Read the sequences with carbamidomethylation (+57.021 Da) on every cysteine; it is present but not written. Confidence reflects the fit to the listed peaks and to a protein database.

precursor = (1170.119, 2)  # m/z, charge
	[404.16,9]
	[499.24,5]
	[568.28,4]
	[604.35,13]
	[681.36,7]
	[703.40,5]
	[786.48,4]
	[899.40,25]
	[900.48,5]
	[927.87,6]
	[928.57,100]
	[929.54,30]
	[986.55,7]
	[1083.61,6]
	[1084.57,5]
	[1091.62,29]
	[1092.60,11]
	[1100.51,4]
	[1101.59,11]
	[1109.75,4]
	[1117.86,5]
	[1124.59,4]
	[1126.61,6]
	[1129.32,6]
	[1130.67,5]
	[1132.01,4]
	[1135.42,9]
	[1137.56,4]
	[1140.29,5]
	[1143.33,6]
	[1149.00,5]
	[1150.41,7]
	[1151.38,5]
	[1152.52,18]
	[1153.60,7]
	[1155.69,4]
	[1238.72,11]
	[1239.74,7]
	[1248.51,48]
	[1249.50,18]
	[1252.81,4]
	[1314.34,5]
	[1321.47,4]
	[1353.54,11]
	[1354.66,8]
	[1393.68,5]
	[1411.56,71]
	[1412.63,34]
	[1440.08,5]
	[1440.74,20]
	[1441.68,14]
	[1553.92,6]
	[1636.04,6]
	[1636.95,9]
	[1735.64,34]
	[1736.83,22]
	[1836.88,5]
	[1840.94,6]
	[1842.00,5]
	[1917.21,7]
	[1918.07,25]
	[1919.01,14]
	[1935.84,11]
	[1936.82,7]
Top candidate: KATLVCLISDFYPGAVTVAWK
Confidence: 90%
Modified residues: only the fixed ones
Formula: C110H171N25O29S
Monoisotopic mass: 2338.2395 Da
Share of listed intensity explained: 77%
Matched peaks: 404.16 [y3], 604.35 [y5], 703.40 [y6], 786.48 [b7], 899.40 [b8], 900.48 [b8 isotope], 928.57 [y9], 929.54 [y9 isotope], 986.55 [b9], 1083.61 [b10-H2O], 1091.62 [y10], 1092.60 [y10 isotope], 1101.59 [b10], 1238.72 [y11], 1239.74 [y11 isotope], 1248.51 [b11], 1249.50 [b11 isotope], 1353.54 [y12], 1354.66 [y12 isotope], 1393.68 [b12-H2O], 1411.56 [b12], 1412.63 [b12 isotope], 1440.74 [y13], 1441.68 [y13 isotope], 1553.92 [y14], 1636.95 [b15], 1735.64 [b16], 1736.83 [b16 isotope], 1836.88 [b17], 1918.07 [b18-H2O], 1935.84 [b18], 1936.82 [b18 isotope]

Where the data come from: Sample species: Homo sapiens. The sample: clinical group: herniated disc. Digestion was done with trypsin. Mass spectrometer LTQ Orbitrap Velos, fragmentation CID. Fragment masses are of low resolution, good to about 0.5 m/z.